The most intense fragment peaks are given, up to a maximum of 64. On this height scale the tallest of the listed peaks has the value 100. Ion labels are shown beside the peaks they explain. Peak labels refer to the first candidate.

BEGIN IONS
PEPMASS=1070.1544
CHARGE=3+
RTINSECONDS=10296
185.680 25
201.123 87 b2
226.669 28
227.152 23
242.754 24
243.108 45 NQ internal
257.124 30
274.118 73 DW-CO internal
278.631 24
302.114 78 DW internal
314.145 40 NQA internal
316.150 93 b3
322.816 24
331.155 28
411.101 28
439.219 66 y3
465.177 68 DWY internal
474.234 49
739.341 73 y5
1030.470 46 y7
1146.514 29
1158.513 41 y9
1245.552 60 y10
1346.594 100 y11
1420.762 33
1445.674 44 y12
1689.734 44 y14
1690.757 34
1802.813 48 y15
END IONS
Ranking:
#1 TVDWYLENQAWLDEVTSGAYQHYYEK | fairly high
Mods: none
Theoretical neutral mass: 3207.4462 Da
Precursor error: -1.5 ppm
Backbone bonds with an ion: 11 of 25
Protein match: dTDP-glucose 4,6-dehydratase (rfbB, Q8KFL8)
Position in protein: 319-344
Precursor neutral mass: 3207.441 Da
Order not fixed by the main ion series: T1-V2, W4-W11, D13-E14, G18-A19, Y20-Q21, H22-Y23, Y24-K26

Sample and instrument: Taxon: Chlorobaculum tepidum TLS. Experimental condition: material: whole cell lysate; time: 40 hours post incubation. The proteins were cleaved with trypsin. The spectra were recorded with HCD fragmentation.